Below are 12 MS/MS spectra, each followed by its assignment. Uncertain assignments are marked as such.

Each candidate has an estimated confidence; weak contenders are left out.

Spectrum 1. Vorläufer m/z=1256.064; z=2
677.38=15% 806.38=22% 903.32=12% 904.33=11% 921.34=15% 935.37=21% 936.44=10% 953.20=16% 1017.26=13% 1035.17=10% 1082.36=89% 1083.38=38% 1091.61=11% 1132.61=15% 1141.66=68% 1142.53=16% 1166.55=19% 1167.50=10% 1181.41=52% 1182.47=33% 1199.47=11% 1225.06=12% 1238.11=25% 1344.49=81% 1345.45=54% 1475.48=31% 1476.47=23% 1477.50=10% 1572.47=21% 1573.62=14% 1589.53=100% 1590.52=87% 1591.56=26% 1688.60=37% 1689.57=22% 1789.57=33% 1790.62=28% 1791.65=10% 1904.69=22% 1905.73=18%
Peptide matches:
1) LDTFEDTVN(deam)MYVFEEMVDGKK, probability 60%
2) LDTFEDTVNMYVFEEMVDGKK at M+1, probability 10%
Assignments for the first candidate: y6 = 677.38, y7 = 806.38, y8 = 935.37, y9 = 1082.36, y10 = 1181.41, y11 = 1344.49, y12 = 1475.48, y13 = 1590.52, y16 = 1905.73, y16^2 = 953.20, y18^2 = 1091.61, y19^2 = 1141.66, y20^2 = 1199.47, b8 = 921.34, y13-H2O = 1572.47, b8-H2O = 903.32, b14-NH3 = 1688.60, y8 iso1 = 936.44, y9 iso1 = 1083.38, y10 iso1 = 1182.47, y11 iso1 = 1345.45, y12 iso1 = 1476.47, y13-H2O iso1 = 1573.62, y13 iso1 = 1591.56

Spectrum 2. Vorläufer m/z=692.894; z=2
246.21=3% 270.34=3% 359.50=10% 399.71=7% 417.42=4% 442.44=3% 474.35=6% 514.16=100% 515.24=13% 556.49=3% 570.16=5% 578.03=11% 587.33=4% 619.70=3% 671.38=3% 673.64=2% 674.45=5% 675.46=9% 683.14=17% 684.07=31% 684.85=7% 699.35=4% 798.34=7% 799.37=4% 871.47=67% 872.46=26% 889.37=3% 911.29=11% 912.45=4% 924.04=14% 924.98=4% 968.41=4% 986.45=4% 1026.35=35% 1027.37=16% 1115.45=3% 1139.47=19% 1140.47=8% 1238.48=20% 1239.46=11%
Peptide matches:
1) LREN(deam)GQVIDIVK, probability 95%
Intensity explained: 79%
Assignments: y2 = 246.21, y4 = 474.35, y5 = 587.33, y8 = 871.47, y9 = 986.45, y10 = 1115.45, b2 = 270.34, b4 = 514.16, b6 = 699.35, b7 = 798.34, b8 = 911.29, b9 = 1026.35, b10 = 1139.47, b11 = 1238.48, y9-H2O = 968.41, a6 = 671.38, precursor-H2O^2 = 684.07, b4 iso1 = 515.24, b7 iso1 = 799.37, y8 iso1 = 872.46, b8 iso1 = 912.45, b9 iso1 = 1027.37, b10 iso1 = 1140.47, b11 iso1 = 1239.46

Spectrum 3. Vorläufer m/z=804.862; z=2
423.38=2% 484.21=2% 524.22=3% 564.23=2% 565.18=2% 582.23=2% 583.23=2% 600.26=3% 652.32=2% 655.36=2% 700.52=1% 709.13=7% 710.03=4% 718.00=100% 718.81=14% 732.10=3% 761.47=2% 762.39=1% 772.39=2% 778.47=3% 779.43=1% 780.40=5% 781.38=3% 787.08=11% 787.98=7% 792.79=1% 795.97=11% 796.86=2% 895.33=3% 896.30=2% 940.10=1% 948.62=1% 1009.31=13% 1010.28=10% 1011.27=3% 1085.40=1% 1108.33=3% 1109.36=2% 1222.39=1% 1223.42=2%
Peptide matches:
1) SSPN(deam)NVNDQQTFEK, probability 55%
2) SSPNN(deam)VNDQQTFEK, probability 45%
Assignments for the first candidate: y4 = 524.22, y5 = 652.32, y6 = 780.40, y7 = 895.33, y8 = 1009.31, y12^2 = 718.00, b6 = 600.26, b10 = 1085.40, b6-NH3 = 583.23, precursor-H2O^2 = 795.97, y7 iso1 = 896.30, y8 iso1 = 1010.28

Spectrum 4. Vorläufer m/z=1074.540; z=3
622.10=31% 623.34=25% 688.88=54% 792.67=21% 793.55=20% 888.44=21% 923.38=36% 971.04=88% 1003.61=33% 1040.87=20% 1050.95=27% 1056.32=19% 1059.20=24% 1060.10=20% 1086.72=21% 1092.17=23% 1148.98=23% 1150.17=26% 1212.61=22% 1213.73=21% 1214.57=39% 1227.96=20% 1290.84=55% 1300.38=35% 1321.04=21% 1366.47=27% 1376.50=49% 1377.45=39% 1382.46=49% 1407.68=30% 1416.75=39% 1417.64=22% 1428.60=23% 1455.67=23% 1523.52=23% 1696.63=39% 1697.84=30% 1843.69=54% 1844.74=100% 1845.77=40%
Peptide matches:
1) VMILPSVTDEQIQELFPEGAVDSVSM(ox)PSGK at M+2, probability 55%
Assignments: y6 = 622.10, y9 = 923.38, y12 = 1150.17, y14 = 1376.50, y14^2 = 688.88, y15 = 1523.52, y19^2 = 1003.61, y26^2 = 1382.46, b15 = 1696.63, b16 = 1843.69, b17^2 = 971.04, b21^2 = 1148.98, b26^2 = 1416.75, b26-H2O^2 = 1407.68, y20-H2O^2 or y20-NH3^2 = 1059.20, y14 iso1 = 1377.45

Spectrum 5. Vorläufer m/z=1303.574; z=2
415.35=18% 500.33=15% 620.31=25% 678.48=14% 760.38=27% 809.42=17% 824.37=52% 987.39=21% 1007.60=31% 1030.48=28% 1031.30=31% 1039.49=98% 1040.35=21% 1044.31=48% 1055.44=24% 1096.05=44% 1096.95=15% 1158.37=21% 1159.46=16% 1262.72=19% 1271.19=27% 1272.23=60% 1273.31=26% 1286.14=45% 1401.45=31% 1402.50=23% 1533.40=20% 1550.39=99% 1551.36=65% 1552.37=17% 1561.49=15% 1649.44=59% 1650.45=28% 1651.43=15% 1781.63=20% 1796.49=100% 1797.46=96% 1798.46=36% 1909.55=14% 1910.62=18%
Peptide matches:
1) LWDIPAIFVC(mmts)ENNGYGM(ox)GTSAER at M+1, probability 90%
Intensity explained: 80%; From protein: Pyruvate dehydrogenase E1 component subunit alpha (BEMITA_LOCUS9060, A0A7S5LJX1); Species: Bemisia tabaci
Assignments: y6 = 620.31, y8 = 824.37, y9 = 987.39, y10 = 1044.31, y11 = 1158.37, y12 = 1272.23, y13 = 1401.45, y14 = 1550.39, y15 = 1649.44, y16 = 1796.49, y17 = 1909.55, y19^2 = 1039.49, y20^2 = 1096.05, b3 = 415.35, b7 = 809.42, b9 = 1055.44, b13 = 1561.49, b15 = 1781.63, y14-NH3 = 1533.40, y19-H2O^2 = 1030.48, b6-H2O = 678.48, a4 = 500.33, y11 iso1 = 1159.46, y12 iso1 = 1273.31, y13 iso1 = 1402.50, y14 iso1 = 1551.36, y15 iso1 = 1650.45, y16 iso1 = 1797.46, y17 iso1 = 1910.62

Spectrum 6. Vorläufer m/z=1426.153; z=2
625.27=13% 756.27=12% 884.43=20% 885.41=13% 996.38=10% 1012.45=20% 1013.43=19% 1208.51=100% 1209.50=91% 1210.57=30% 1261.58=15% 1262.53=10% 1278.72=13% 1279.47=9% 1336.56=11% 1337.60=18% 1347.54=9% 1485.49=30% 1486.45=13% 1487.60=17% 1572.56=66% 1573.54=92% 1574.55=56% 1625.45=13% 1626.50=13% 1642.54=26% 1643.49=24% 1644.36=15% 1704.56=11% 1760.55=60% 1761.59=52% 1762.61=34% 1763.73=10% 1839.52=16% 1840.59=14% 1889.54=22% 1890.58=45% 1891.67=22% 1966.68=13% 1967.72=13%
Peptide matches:
1) LVADTFNSIEGMSC(mmts)Q(deam)PVQGAMYAFPK, probability 45%
2) LVADTFN(deam)SIEGMSC(mmts)QPVQGAMYAFPK, probability 20%
3) LVADTFNSIEGMSC(mmts)QPVQGAMYAFPK at M+1, probability 15%
4) LVADTFNSIEGMSC(mmts)QPVQ(deam)GAMYAFPK, probability 10%
From protein: alanine transaminase (BEMITA_LOCUS6009, A0A9P0A6W7); Species: Bemisia tabaci
Assignments for the first candidate: y5 = 625.27, y6 = 756.27, y8 = 884.43, y9 = 1012.45, y11 = 1208.51, y12 = 1337.60, y14 = 1573.54, y15 = 1704.56, y16 = 1761.59, y17 = 1890.58, b12 = 1278.72, b17 = 1839.52, b12-NH3 = 1261.58, b13-H2O = 1347.54, b15-H2O = 1625.45, y8 iso1 = 885.41, y11 iso1 = 1209.50, b12-NH3 iso1 = 1262.53, y14 iso1 = 1574.55, y16 iso1 = 1762.61, b17 iso1 = 1840.59, y17 iso1 = 1891.67

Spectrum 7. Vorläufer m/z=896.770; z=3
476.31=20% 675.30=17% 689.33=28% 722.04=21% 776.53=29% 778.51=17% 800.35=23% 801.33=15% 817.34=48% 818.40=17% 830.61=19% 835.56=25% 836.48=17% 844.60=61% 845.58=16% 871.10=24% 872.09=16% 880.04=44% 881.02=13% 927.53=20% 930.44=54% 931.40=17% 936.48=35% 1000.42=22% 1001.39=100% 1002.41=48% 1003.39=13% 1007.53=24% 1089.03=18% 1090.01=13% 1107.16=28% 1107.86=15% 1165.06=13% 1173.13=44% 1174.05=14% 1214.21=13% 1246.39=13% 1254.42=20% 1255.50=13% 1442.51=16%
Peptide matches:
1) SKQPAYTNQDLGMN(-nh3)GVAIQNVDVDK, probability 70%
Assignments: y4 = 476.31, y6 = 689.33, y7 = 817.34, y8 = 930.44, y9 = 1001.39, y12 = 1254.42, y14 = 1442.51, y14^2 = 722.04, y15^2 = 778.51, y19^2 = 1007.53, y20^2 = 1089.03, y22^2 = 1173.13, b6 = 675.30, b7 = 776.53, b11 = 1246.39, b16^2 = 844.60, b17^2 = 880.04, b18^2 = 936.48, b21^2 = 1107.16, b23^2 = 1214.21, y7-NH3 = 800.35, b17-H2O^2 = 871.10, b18-H2O^2 = 927.53, b19^2 or b9-H2O = 1000.42, y7-NH3 iso1 = 801.33, y7 iso1 = 818.40, y8 iso1 = 931.40, y9 iso1 = 1002.41, y12 iso1 = 1255.50

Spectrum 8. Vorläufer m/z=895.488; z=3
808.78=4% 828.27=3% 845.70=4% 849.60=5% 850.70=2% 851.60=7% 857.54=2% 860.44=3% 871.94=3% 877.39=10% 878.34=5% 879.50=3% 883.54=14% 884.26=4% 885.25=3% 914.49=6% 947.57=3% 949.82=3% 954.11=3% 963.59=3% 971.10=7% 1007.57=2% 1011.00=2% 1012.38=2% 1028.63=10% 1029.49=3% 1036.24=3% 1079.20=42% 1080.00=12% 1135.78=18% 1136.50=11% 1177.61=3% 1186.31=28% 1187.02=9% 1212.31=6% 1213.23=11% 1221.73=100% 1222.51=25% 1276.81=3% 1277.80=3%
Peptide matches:
1) LQATITDLELSLDVANKNNLELQK at M+1, probability 70%
Assignments: y16^2 = 914.49, y18^2 = 1028.63, y19^2 = 1079.20, y20^2 = 1135.78, y21^2 = 1186.31, y22^2 = 1221.73

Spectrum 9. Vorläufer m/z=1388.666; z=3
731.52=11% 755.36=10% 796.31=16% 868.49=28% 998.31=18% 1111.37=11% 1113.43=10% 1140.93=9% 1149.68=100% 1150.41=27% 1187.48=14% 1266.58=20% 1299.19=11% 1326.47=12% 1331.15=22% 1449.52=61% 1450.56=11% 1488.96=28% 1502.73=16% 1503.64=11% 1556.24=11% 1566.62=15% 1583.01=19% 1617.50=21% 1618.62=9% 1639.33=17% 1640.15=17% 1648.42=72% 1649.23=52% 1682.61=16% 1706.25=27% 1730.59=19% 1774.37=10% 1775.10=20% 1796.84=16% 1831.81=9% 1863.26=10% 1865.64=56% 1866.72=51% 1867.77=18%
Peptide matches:
1) LPDINSIDPWDGKDGELPPEEDIDLSDVELDDIKQDL at M+1, probability 85%
Intensity explained: 72%; From protein: protein disulfide-isomerase (BEMITA_LOCUS8175, A0A9P0ADP1); Species: Bemisia tabaci
Assignments: y6 = 731.52, y10 = 1187.48, y13 = 1502.73, y14 = 1617.50, y15 = 1730.59, y20^2 = 1149.68, y23^2 = 1299.19, y26^2 = 1449.52, y29^2 = 1648.42, y30^2 = 1706.25, y33^2 = 1863.26, b8 = 868.49, b11 = 1266.58, b14 = 1566.62, b17 = 1865.64, b24^2 = 1331.15, b27^2 = 1488.96, b32^2 = 1774.37, y29-H2O^2 = 1639.33, y32-H2O^2 = 1796.84, b21-H2O^2 = 1150.41, y13 iso1 = 1503.64, y14 iso1 = 1618.62, b17 iso1 = 1866.72

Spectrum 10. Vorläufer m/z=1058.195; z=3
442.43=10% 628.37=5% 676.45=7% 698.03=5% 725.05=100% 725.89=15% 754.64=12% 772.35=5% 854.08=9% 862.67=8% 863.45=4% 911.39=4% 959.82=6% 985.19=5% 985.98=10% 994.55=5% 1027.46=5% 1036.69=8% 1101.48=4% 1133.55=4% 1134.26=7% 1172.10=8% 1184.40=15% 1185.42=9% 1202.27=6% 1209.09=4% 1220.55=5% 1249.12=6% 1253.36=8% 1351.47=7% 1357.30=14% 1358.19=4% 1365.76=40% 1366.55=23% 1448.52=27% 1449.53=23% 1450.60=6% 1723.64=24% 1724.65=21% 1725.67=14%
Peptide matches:
1) NMLAWRPWEPLLSEPPPNQWTWPPTK at M+1, probability 75%
2) N(deam)MLAWRPWEPLLSEPPPNQWTWPPTK, probability 5%
Assignments for the first candidate: y11 = 1351.47, y11^2 = 676.45, y12 = 1448.52, y12^2 = 725.05, y17^2 = 994.55, b6 = 772.35, b9 = 1184.40, b12^2 = 754.64, b14 = 1723.64, b16^2 = 959.82, b22^2 = 1365.76, a10 = 1253.36, y17-NH3^2 or y17-H2O^2 = 985.98, b9 iso1 = 1185.42, y12 iso1 = 1449.53, b14 iso1 = 1724.65

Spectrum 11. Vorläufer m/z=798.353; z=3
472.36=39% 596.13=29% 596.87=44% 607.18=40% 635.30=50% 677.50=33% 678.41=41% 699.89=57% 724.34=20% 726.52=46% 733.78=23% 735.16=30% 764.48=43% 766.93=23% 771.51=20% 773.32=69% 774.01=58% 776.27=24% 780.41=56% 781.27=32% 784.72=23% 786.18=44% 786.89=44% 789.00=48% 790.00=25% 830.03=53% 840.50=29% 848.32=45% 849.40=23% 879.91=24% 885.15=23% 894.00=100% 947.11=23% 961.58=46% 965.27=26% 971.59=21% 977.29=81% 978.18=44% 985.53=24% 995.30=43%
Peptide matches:
1) C(mmts)ATDAVQIFGGN(deam)GFNSEYPVEK, probability 80%
Assignments: y4 = 472.36, y5 = 635.30, y6 = 764.48, y8 = 965.27, y13^2 = 699.89, y14^2 = 773.32, y15^2 = 830.03, y16^2 = 894.00, b6 = 607.18, b7 = 735.16, b8 = 848.32, b9 = 995.30, b17^2 = 879.91, b18^2 = 961.58, b8 iso1 = 849.40

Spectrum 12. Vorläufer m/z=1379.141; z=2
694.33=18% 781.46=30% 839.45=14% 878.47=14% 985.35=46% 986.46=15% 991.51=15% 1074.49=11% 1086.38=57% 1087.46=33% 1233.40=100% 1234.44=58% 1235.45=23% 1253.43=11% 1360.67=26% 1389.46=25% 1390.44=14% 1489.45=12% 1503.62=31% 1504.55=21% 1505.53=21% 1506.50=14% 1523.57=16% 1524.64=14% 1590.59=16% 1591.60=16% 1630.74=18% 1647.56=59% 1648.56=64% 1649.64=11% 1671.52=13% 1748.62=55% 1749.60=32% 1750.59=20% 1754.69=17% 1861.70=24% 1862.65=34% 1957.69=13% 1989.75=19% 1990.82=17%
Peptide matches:
1) AGEFTNFQLTGSN(deam)GVFTGFSSEFVGR, probability 60%
2) AGEFTNFQ(deam)LTGSNGVFTGFSSEFVGR, probability 10%
3) AGEFTN(deam)FQLTGSNGVFTGFSSEFVGR, probability 5%
Assignments for the first candidate: y6 = 694.33, y7 = 781.46, y9 = 985.35, y10 = 1086.38, y11 = 1233.40, y13 = 1389.46, y18 = 1862.65, b12 = 1253.43, b16 = 1671.52, y16-H2O = 1630.74, b9-NH3 = 991.51, b17-H2O = 1754.69, y9 iso1 = 986.46, y10 iso1 = 1087.46, y11 iso1 = 1234.44, y13 iso1 = 1390.44

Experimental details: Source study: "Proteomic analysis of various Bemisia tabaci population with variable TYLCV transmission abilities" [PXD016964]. Sample origin: Bemisia tabaci. Experimental condition: material: whole adult insects; medium: cotton seedlings. Digestion enzyme: trypsin. Spectra were acquired on LTQ Orbitrap Velos. Fragments were measured at unit resolution, so match them within 0.5 m/z.